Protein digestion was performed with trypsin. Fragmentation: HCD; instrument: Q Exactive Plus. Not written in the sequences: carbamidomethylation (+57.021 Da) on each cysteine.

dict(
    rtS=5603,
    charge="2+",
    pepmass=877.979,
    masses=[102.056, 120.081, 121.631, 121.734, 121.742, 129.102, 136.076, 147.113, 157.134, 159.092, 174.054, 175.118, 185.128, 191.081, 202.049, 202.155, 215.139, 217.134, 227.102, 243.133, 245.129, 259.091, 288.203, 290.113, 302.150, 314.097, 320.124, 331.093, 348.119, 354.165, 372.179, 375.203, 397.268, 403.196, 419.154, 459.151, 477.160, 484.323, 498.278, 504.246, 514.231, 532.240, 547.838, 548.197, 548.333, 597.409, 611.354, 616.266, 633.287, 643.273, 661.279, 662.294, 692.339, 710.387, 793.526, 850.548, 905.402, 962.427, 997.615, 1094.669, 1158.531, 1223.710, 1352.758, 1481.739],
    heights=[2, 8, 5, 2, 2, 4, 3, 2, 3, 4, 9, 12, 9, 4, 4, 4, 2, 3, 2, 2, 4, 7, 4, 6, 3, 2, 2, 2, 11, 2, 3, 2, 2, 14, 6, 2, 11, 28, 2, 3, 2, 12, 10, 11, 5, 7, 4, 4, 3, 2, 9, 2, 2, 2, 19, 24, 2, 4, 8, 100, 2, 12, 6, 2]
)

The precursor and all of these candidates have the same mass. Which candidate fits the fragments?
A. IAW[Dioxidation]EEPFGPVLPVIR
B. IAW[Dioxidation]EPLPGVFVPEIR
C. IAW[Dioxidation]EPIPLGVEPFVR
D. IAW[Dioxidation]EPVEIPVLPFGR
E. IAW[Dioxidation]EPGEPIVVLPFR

A (IAW[Dioxidation]EEPFGPVLPVIR).

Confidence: 90%
Marked peaks:
imm E	102.056
imm F	120.081
a2+	157.134
imm W	159.092
y1+	175.118
b2+	185.128
int(PF-CO)	217.134
int(EP)	227.102
int(PF)	245.129
int(EE)	259.091
y2+	288.203
int(AW[Dioxidation])	290.113
int(PFG)	302.150
int(W[Dioxidation]E-CO)	320.124
int(W[Dioxidation]E)	348.119
a3+	375.203
y7++	397.268
b3+	403.196
int(AW[Dioxidation]E)	419.154
int(W[Dioxidation]EE-H2O)	459.151
int(W[Dioxidation]EE)	477.160
y4+	484.323
a4+	504.246
b4-H2O+	514.231
b4+	532.240
y10++	547.838
int(AW[Dioxidation]EE)	548.197
y5+	597.409
int(PFGPVL)	611.354
a5+	633.287
b5-H2O+	643.273
b5+	661.279
y7+	793.526
y8+	850.548
b7+	905.402
b8+	962.427
y9+	997.615
y10+	1094.669
b10+	1158.531
y11+	1223.710
y12+	1352.758